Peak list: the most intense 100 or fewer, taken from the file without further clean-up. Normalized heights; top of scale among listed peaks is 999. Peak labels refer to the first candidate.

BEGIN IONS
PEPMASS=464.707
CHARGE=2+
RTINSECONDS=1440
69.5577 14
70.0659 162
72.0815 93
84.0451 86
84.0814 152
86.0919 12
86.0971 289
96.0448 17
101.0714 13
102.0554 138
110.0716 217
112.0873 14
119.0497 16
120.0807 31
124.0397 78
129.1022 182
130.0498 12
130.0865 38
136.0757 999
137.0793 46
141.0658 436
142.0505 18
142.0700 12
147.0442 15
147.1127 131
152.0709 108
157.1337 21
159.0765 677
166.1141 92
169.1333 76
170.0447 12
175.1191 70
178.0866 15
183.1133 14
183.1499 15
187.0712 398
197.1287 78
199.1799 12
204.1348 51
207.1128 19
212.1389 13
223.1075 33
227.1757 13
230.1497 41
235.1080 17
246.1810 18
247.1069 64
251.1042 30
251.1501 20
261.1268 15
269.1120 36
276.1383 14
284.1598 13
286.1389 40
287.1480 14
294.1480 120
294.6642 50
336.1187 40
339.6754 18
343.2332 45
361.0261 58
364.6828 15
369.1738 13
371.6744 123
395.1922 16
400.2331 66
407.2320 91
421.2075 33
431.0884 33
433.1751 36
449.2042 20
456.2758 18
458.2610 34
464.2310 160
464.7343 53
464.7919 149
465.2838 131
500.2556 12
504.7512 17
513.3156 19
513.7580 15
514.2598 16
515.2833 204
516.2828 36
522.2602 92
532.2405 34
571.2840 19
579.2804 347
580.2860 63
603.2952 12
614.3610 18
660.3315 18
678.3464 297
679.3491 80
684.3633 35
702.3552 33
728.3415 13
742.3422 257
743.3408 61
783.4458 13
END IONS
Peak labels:
m/z 136.0757: imm Y
m/z 159.0765: a2
m/z 187.0712: b2
m/z 579.2804: y5
m/z 678.3464: y6-64
m/z 86.0971: imm L/I
m/z 742.3422: y6
m/z 515.2833: y5-64
m/z 129.1022: y1-18
m/z 84.0814: imm K-17
m/z 102.0554: imm E
m/z 147.1127: y1
m/z 371.6744: y6^2+
m/z 294.1480: y2
m/z 522.2602: y4
m/z 407.2320: y3
m/z 84.0451: imm E-18
m/z 679.3491: y6-64 isotope
m/z 580.2860: y5 isotope
m/z 743.3408: y6 isotope
m/z 137.0793: imm Y isotope
m/z 343.2332: y3-64
m/z 230.1497: y2-64
m/z 286.1389: internal GDL
m/z 336.1187: internal YGD
m/z 130.0865: y1-17
m/z 433.1751: internal GDLM[Oxidation]
m/z 516.2828: y5-64 isotope
m/z 458.2610: y4-64
m/z 449.2042: internal YGDL
m/z 339.6754: y6-64^2+
m/z 261.1268: internal LM[Oxidation]
m/z 276.1383: y2-18
Call: GEYGDLM[Oxidation]K
Reliability: 0.99
Next best: none close
Mods: oxidation on M7; Matched intensity: 63%; Bonds covered: 6 of 7; Observed mass: 927.399 Da; Residues the ladder does not order: G1-E2

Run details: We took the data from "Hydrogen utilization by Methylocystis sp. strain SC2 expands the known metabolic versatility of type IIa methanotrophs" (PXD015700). The biological material was derived from Methylocystis hydrogenophila. Conditions of this sample: strain: SC2; material: cells. Protein cleavage by trypsin. Acquired on Q Exactive.